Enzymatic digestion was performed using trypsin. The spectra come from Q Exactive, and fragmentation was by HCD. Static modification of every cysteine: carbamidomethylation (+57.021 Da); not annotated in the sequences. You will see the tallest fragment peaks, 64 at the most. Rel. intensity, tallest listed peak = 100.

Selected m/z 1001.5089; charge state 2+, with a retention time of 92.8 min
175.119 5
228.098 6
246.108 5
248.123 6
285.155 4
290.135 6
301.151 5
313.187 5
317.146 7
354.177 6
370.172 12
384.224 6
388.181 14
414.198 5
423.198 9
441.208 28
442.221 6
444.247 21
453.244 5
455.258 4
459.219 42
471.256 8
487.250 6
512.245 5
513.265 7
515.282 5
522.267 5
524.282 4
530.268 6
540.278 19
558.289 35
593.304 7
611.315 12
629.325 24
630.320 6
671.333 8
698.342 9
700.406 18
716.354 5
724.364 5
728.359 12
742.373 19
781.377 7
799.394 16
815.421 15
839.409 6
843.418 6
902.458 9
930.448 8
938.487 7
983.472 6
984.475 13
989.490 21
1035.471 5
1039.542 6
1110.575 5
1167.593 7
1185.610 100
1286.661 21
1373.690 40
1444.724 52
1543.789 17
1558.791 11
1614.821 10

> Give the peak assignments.
* 248.123 = y3
* 444.247 = y5
* 515.282 = y6
* 700.406 = y8
* 815.421 = y9
* 902.458 = y10
* 989.490 = y11
* 1185.610 = y13
* 593.304 = y13++
* 1286.661 = y14
* 1373.690 = y15
* 1444.724 = y16
* 1543.789 = y17
* 1614.821 = y18
* 246.108 = b3
* 317.146 = b4
* 388.181 = b5
* 459.219 = b6
* 558.289 = b7
* 629.325 = b8
* 716.354 = b9
* 1167.593 = y13-H2O
* 228.098 = b3-H2O
* 370.172 = b5-H2O
* 441.208 = b6-H2O
* 540.278 = b7-H2O
* 611.315 = b8-H2O
* 698.342 = b9-H2O
* 799.394 = b10-H2O
* 285.155 = internal-AAAA
* 301.151 = internal-N(deam)GK
* 313.187 = internal-AAAV

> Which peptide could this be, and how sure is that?
SSAAAAVASTPVSSN(deam)GKAPVTAG [confident]

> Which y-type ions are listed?
y3, y5, y6, y8, y9, y10, y11, y13, y14, y15, y16, y17 and y18.

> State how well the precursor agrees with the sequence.
The calculated m/z equals 1001.5080; accordingly, the error equals +0.9 ppm.